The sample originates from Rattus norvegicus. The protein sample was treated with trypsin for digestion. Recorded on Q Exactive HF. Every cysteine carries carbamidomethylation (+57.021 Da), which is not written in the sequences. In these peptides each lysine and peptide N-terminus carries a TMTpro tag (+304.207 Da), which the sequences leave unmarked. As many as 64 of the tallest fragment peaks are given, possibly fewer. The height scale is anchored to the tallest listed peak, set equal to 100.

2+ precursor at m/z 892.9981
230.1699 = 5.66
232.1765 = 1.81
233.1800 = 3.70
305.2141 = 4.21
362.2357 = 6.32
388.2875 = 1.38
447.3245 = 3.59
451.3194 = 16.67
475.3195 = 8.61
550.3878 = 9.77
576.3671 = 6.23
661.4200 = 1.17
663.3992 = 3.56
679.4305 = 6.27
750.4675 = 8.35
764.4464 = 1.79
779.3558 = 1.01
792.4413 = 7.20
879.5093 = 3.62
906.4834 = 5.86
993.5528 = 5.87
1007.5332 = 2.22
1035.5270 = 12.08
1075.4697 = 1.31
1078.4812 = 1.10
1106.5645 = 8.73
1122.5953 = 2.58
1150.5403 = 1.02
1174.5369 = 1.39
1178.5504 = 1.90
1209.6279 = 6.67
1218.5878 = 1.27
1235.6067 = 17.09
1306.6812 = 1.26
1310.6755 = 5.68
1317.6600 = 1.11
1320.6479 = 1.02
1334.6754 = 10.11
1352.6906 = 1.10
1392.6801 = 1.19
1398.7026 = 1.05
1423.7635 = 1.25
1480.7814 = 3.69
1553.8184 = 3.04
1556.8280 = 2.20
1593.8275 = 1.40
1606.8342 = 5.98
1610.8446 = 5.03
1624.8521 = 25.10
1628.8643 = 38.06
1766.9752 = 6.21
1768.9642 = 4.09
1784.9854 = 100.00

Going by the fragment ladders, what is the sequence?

Neutral mass 1783.982 Da (precursor m/z 892.9981, 2+).

y series read C-terminus first; origin at water plus a proton (19.018):
y1 451.3194: +432.3016 = K(+304.21)
y2 550.3878: +99.0684 = V
y3 679.4305: +129.0427 = E
y4 750.4675: +71.0370 = A
y5 879.5093: +129.0418 = E
y6 993.5528: +114.0435 = N
y7 1122.5953: +129.0425 = E
y8 1209.6279: +87.0326 = S
y9 1310.6755: +101.0476 = T
y10 1423.7635: +113.0880 = L/I
Last y ion to MH+: 361.23 = G with the terminal +304.21

Here is the b series, read from the N-terminus and starting from a proton (1.007):
b1 362.2357: +361.2284 = G with the terminal +304.21
b2 475.3195: +113.0838 = L/I
b3 576.3671: +101.0476 = T
b4 663.3992: +87.0321 = S
b5 792.4413: +129.0421 = E
b6 906.4834: +114.0421 = N
b7 1035.5270: +129.0436 = E
b8 1106.5645: +71.0375 = A
b9 1235.6067: +129.0422 = E
b10 1334.6754: +99.0687 = V
What remains between the final b ion and the whole peptide (MH+, less water)? 432.30 = K(+304.21)

The match is the peptide GITSENEAEVK. Its calculated mass is 1783.981 Da. These steps cannot tell L from I.

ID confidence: 0.99
Annotation: [(305.2141, "tag ion"), (362.2357, "b1"), (447.3245, "a2"), (451.3194, "y1"), (475.3195, "b2"), (550.3878, "y2"), (576.3671, "b3"), (661.4200, "y3-H2O"), (663.3992, "b4"), (679.4305, "y3"), (750.4675, "y4"), (764.4464, "a5"), (792.4413, "b5"), (879.5093, "y5"), (906.4834, "b6"), (993.5528, "y6"), (1007.5332, "a7"), (1035.5270, "b7"), (1106.5645, "b8"), (1122.5953, "y7"), (1209.6279, "y8"), (1218.5878, "b9-NH3"), (1235.6067, "b9"), (1306.6812, "a10"), (1310.6755, "y9"), (1317.6600, "b10-NH3"), (1334.6754, "b10"), (1423.7635, "y10"), (1784.9854, "precursor")]